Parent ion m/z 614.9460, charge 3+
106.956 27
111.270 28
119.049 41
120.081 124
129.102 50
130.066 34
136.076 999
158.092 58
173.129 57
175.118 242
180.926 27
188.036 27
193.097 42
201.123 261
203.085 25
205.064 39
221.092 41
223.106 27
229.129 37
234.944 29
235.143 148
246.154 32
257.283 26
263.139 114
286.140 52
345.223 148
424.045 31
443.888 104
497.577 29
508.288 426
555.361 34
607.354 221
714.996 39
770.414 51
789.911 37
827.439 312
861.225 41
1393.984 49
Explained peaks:
- y1, 175.118
- y2, 246.154
- y3, 345.223
- y4, 508.288
- y5, 607.354
- y6, 770.414
- y7, 827.439
- b3, 286.140
- y1-NH3, 158.092
- y2-NH3, 229.129
- a2, 201.123
- internal YG-CO, 193.097
- internal MA, 203.085
- internal YG, 221.092
- internal YV-CO, 235.143
- internal YV, 263.139
- Imm-Y, 136.076
Best candidate: DLGMMAM[Oxidation]SYGYVYVAR
Estimated probability: 50%
Next best: DLGMM[Oxidation]AMSYGYVYVAR 30%; DLGM[Oxidation]MAMSYGYVYVAR 20%

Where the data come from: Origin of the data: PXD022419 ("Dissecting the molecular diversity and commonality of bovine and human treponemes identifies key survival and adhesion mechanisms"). Recorded for this sample: material: cell pellet. The digesting enzyme was trypsin. Instrument: Q Exactive.